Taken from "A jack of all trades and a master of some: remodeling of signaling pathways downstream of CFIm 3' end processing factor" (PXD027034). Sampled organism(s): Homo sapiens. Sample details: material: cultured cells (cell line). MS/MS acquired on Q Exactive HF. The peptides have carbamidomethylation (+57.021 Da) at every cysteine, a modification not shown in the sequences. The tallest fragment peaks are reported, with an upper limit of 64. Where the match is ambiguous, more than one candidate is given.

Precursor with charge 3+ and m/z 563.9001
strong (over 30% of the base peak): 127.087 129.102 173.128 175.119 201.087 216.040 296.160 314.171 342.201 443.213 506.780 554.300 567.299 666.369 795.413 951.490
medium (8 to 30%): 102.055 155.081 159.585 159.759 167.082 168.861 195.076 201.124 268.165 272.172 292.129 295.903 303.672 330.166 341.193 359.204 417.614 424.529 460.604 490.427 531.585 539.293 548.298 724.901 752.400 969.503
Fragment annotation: nothing assigned
Leading candidate: unknown
Neutral mass: 1688.678 Da